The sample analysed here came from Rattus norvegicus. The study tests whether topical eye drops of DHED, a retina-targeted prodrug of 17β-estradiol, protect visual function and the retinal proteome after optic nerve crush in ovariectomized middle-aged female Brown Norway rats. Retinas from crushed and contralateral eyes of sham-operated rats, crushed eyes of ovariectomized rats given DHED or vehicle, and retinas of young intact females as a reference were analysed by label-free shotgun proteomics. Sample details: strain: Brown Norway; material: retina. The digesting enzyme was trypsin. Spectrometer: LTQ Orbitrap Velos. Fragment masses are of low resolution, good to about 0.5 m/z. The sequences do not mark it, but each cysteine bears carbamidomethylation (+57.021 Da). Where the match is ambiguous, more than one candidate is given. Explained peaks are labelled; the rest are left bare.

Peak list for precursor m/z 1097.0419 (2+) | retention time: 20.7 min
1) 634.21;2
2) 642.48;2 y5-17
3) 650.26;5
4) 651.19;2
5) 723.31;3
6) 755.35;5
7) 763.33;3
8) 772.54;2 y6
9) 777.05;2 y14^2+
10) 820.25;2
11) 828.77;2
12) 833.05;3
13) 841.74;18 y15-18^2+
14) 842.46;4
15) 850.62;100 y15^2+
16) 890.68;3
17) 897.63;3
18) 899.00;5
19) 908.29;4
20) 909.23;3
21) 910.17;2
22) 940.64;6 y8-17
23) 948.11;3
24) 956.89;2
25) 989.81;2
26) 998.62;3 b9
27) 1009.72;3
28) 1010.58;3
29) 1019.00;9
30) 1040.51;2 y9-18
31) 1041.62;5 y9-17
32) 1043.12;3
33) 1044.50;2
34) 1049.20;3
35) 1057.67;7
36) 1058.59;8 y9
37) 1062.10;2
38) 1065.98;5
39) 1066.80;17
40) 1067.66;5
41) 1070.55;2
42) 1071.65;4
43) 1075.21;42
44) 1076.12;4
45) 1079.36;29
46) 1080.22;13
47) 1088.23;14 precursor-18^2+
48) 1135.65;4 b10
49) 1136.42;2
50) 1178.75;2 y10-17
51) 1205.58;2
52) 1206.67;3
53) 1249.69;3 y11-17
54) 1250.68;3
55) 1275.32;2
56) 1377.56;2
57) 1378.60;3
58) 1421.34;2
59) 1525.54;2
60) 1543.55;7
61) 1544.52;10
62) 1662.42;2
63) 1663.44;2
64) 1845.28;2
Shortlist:
- TYNDFGTQAHTGQLQSIRR, probability 99%
Chemical formula: C93H145N31O31; Monoisotopic mass: 2192.0723 Da; Precursor error: -1.4 ppm; Explained intensity: 40%; Bonds covered: 5 of 18; Source protein: Beta-crystallin A2 (Cryba2, F7ET28); Position in protein: 176-194; Neutral mass: 2192.069 Da; Residues whose order the peaks leave open: T1-D4, G6-A9, T11-Q13, L14-R19